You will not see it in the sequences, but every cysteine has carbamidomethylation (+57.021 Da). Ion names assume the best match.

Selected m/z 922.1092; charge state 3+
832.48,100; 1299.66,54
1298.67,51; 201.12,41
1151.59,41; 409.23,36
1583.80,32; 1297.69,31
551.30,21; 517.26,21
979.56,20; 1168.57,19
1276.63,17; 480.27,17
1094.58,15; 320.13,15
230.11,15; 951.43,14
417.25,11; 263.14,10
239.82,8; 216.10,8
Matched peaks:
ion	m/z
b2+	201.12
int. QS	216.10
int. TQ	230.11
int. FGD	320.13
y3+	409.23
y4+	480.27
b5+	517.26
y5+	551.30
y8+	832.48
y9+	979.56
y10+	1094.58
y11+	1151.59
y12+	1298.67
y15+	1583.80
Candidates, best first:
* SLTQSGESDLYGEVFGDFPALAAPHR: fairly confident, 90%
Modified residues: none | Theoretical neutral mass: 2763.3140 Da | Explained intensity: 73% | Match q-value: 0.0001 | Neutral mass: 2763.306 Da | Order taken from the database: S1-L2, T3-S5, G6-Y11, G12-V14, P19-L21, P24-R26

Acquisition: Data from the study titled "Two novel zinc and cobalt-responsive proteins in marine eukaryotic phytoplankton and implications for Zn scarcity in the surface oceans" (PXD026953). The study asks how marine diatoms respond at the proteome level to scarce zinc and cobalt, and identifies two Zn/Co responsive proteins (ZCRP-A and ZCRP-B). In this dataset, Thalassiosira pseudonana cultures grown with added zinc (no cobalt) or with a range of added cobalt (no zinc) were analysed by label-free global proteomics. Sample conditions: organism: Thalassiosira pseudonana; strain: CCMP1335; material: whole cells; treatment: zinc added (no cobalt); time: log phase; medium: EDTA-buffered trace metal seawater medium. Digestion enzyme: trypsin. Data acquired on Q Exactive.